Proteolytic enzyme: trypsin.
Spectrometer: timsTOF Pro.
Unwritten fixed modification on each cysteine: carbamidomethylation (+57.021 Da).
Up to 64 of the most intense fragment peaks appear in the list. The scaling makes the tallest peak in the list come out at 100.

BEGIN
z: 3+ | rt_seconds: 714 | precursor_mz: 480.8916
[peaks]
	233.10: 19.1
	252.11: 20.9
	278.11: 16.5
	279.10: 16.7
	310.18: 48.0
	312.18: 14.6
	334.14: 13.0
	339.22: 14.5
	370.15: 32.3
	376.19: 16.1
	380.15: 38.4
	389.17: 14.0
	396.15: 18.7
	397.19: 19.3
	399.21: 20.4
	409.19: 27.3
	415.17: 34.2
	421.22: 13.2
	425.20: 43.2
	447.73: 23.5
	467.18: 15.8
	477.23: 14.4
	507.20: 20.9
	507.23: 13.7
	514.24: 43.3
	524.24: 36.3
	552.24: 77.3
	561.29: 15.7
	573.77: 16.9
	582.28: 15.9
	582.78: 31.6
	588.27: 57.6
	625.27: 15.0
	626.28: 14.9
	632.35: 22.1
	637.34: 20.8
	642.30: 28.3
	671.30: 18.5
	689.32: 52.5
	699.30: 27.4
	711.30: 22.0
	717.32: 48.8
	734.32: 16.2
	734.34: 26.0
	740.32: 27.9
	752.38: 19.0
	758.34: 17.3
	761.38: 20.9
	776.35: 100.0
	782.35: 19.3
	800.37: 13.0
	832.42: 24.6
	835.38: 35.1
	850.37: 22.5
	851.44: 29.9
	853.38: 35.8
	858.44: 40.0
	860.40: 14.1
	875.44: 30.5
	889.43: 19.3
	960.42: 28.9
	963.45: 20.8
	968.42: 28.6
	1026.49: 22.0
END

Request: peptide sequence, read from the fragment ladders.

For the precursor at m/z 480.8916 in charge state 3+, the neutral mass is 1439.653 Da.

y series, C-terminal end first, starting from the mass of water plus a proton (19.018):
y2 310.18: +291.16 = possibly K + Y (order not shown)
y3 425.20: +115.02 = D
y4 588.27: +163.07 = Y
y5 689.32: +101.05 = T
y6 776.35: +87.03 = S
y7 889.43: +113.08 = L/I
y8 1026.49: +137.06 = H
End of the y ladder to MH+: 414.17 = an unread stretch

For the b series, read from the N-terminus and start from a proton (1.007):
b2 278.11: +277.10 = possibly N + Y (order not shown)
b3 415.17: +137.06 = H
b4 552.24: +137.07 = H
b(n) 853.38: +301.14 = an unread stretch

The steps fix {277.10}HHLSTYD{291.16}, where a mass stands for residues that they leave open. Any L could be I.

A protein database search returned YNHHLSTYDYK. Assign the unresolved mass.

YN weighs 277.106, for the gap of 277.10.
YK weighs 291.158, for the gap of 291.16.
Peptide mass: 1439.647 Da (calculated).

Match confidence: 99%
Peak annotations: [(776.35, "y_6"), (552.24, "b_4"), (588.27, "y_4"), (689.32, "y_5"), (310.18, "y_2"), (425.20, "y_3"), (380.15, "TYD internal"), (524.24, "a_4"), (853.38, "b_7"), (835.38, "b_7-H2O"), (415.17, "b_3"), (734.34, "b_6-H2O"), (1026.49, "y_8"), (889.43, "y_7"), (671.30, "y_5-H2O"), (758.34, "y_6-H2O"), (573.77, "y_9-NH3^2+"), (278.11, "b_2"), (582.28, "y_9^2+"), (467.18, "STYD internal")]